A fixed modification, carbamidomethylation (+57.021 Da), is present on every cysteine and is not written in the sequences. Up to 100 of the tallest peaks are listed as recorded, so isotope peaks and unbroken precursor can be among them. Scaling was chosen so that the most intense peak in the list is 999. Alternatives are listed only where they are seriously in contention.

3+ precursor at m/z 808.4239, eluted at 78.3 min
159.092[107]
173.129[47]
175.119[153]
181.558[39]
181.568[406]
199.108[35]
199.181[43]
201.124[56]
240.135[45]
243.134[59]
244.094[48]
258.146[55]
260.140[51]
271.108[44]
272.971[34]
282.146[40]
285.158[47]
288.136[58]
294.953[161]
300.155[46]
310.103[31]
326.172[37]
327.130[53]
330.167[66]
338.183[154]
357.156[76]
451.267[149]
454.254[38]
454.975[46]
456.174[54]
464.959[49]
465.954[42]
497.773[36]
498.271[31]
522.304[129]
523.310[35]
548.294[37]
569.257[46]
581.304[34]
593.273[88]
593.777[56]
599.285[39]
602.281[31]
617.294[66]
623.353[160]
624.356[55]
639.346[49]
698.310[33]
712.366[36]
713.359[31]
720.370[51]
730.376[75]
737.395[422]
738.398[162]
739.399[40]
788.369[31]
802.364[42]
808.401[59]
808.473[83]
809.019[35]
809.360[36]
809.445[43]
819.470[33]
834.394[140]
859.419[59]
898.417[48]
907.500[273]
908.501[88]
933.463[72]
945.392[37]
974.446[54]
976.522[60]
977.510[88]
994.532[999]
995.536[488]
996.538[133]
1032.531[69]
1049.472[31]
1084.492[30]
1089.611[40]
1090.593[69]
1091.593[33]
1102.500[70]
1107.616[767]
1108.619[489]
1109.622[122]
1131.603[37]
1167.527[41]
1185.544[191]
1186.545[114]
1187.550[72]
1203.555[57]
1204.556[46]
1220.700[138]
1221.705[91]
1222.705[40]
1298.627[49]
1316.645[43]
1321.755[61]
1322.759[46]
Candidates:
* WTSLELEDQTIISK(+42.01)NTALYR (confidence 99%)
Precursor mass error: +4.9 ppm | Matched intensity: 75% | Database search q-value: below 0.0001 | Precursor neutral mass: 2422.250 Da
Fragment ions:
159.092	imm W
173.129	internal-SL-28
175.119	y(1)
201.124	internal-SL
240.135	internal-SK(+42.01)-18
243.134	internal-LE
244.094	internal-DQ
258.146	internal-SK(+42.01)
260.140	a(2)
285.158	internal-K(+42.01)N
288.136	b(2)
330.167	internal-SLE
338.183	y(2)
357.156	b(3)-18
451.267	y(3)
454.254	y(7)^2+
497.773	y(8)^2+
498.271	y(8)^2+ iso1
522.304	y(4)
523.310	y(4) iso1
599.285	b(5)-18
617.294	b(5)
623.353	y(5)
624.356	y(5) iso1
712.366	b(6)-18
720.370	y(6)-17
730.376	b(6)
737.395	y(6)
738.398	y(6) iso1
739.399	y(6) iso2
859.419	b(7)
907.500	y(7)
908.501	y(7) iso1
974.446	b(8)
976.522	y(8)-18
977.510	y(8)-17
994.532	y(8)
995.536	y(8) iso1
996.538	y(8) iso2
1084.492	b(9)-18
1089.611	y(9)-18
1090.593	y(9)-17
1091.593	y(9)-17 iso1
1102.500	b(9)
1107.616	y(9)
1108.619	y(9) iso1
1109.622	y(9) iso2
1185.544	b(10)-18
1186.545	b(10)-18 iso1
1187.550	b(10)-18 iso2
1203.555	b(10)
1204.556	b(10) iso1
1220.700	y(10)
1221.705	y(10) iso1
1222.705	y(10) iso2
1298.627	b(11)-18
1316.645	b(11)
1321.755	y(11)
1322.759	y(11) iso1

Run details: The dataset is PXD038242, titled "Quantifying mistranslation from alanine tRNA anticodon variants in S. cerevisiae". Organism of origin: Saccharomyces cerevisiae. Sample conditions: material: cells; medium: medium lacking leucine and uracil. Digested with trypsin. Instrument = Orbitrap Eclipse; fragmentation = HCD.